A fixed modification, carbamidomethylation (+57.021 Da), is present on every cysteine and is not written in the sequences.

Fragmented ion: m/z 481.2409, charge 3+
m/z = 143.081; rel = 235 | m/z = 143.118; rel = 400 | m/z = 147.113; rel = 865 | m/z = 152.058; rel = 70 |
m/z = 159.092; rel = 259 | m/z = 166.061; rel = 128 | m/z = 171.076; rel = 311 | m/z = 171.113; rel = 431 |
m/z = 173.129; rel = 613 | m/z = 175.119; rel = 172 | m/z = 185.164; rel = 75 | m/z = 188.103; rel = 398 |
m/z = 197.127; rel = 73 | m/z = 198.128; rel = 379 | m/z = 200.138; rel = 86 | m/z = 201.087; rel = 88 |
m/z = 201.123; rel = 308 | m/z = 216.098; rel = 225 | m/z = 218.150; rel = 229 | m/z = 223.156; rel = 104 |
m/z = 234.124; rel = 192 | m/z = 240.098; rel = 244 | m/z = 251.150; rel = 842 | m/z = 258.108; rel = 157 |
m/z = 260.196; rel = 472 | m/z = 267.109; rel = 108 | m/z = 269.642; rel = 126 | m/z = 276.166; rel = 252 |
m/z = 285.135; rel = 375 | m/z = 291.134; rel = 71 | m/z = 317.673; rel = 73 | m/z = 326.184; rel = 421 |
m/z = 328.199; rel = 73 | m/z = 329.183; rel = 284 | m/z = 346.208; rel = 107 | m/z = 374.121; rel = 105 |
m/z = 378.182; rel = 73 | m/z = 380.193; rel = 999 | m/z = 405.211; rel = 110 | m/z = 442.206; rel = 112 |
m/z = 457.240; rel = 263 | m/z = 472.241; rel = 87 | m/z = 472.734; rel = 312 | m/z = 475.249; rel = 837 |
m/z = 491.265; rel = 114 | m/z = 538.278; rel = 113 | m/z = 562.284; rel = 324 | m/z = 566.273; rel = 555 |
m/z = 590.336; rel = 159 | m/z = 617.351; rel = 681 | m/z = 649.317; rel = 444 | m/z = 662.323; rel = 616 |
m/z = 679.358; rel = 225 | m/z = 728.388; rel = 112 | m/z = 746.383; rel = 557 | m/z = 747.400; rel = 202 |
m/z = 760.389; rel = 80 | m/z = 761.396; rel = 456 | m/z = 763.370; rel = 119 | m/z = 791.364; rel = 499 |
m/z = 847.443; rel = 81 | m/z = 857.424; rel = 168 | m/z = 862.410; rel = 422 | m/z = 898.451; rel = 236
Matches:
1. LHEWLNSSEQAK: secure
Elemental formula: C63H96N18O21; Calculated mass: 1440.6997 Da; Precursor error: +0.8 ppm; Explained intensity: 38%; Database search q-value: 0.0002; Protein: Uncharacterized helicase C28H8.3 (C28H8.3, Q09475); Protein positions: 951-962; Protein's organism: Caenorhabditis elegans
Annotation: 147.113 (y1) | 159.092 (imm. W) | 200.138 (y2-H2O) | 201.123 (y2-NH3) | 218.150 (y2) | 223.156 (a2) | 251.150 (b2) | 328.199 (y3-H2O) | 329.183 (y3-NH3) | 346.208 (y3) | 380.193 (b3) | 457.240 (y4-H2O) | 475.249 (y4) | 538.278 (a4) | 562.284 (y5) | 566.273 (b4) | 649.317 (y6) | 679.358 (b5)

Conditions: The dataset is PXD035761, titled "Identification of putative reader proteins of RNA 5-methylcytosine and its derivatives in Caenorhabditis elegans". The origin of the sample is Caenorhabditis elegans. The sample: material: whole worm lysate, RNA bait pulldown; time: gravid adult; medium: NGM plates with E. coli HB101. enzyme=trypsin. Recorded on Q Exactive. Peaks come from MaxQuant's processed lists, in which most multiply charged fragments are given as 1+.